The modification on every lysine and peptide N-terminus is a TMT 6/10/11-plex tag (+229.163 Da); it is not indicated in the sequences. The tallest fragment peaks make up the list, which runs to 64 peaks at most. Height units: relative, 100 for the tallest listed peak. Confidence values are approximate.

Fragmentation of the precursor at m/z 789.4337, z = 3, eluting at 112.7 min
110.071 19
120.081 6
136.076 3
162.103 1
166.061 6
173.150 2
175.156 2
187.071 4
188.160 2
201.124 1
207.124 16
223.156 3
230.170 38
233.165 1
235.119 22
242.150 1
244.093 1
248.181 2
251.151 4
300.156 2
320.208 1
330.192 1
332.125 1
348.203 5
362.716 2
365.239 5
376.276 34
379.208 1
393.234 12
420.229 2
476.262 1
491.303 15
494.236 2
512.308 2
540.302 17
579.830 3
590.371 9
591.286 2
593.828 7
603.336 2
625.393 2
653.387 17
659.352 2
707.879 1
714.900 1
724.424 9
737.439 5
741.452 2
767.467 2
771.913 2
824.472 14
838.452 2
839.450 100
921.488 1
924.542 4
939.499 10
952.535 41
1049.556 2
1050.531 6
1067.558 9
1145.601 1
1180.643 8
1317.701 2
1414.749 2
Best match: YFIADLPHLQDSFVDK (confidence 0.99)
Mods: only the fixed ones
Formula: C106[13C]8H170N22[15N]2O30
Theoretical neutral mass: 2365.2724 Da
Precursor mass error: +2.9 ppm
Explained intensity: 92%
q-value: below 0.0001
Protein: Integrator complex subunit 4 (INTS4, Q96HW7)
Position in protein: 764-779
Protein's organism: Homo sapiens
Order taken from the database: none
Matched peaks: 839.450: b5; 952.535: b6; 230.170: tag ion; 376.276: y1; 235.119: int PH; 110.071: imm. H; 540.302: b2; 653.387: b3; 207.124: int PH-CO; 491.303: y2; 824.472: y5; 393.234: b1; 939.499: y6; 1067.558: y7; 590.371: y3; 724.424: b4; 1180.643: y8; 593.828: b8++; 120.081: imm. F; 1050.531: y7-NH3; 348.203: int LPH; 737.439: y4; 365.239: a1; 924.542: a6; 187.071: int AD; 251.151: int HL; 223.156: int HL-CO; 136.076: imm. Y; 591.286: int PHLQD; 512.308: a2; 1317.701: y9; 659.352: y9++; 1049.556: y7-H2O; 625.393: a3; 300.156: int IAD; 494.236: int HLQD; 771.913: b11++; 1414.749: y10; 707.879: y10++; 242.150: int LQ; 921.488: y6-H2O; 244.093: int QD; 379.208: int HLQ; 476.262: int PHLQ

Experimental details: The sample was prepared from Homo sapiens. The study asks how homozygous knockout of HBB in the human erythroid progenitor cell line HUDEP2 leads to up-regulation of HBG1/2 (fetal globin). Wild-type and HBB-knockout cells (three biological replicates each) were compared by ATAC-seq, RNA-seq, TMT-labelled proteomics and TiO2-enriched phosphoproteomics. Recorded for this sample: strain: HUDEP2; material: cells; mixed conditions: wild type and HBB knockout. Protein digestion was performed with trypsin. Instrument and fragmentation method: LTQ Orbitrap, HCD.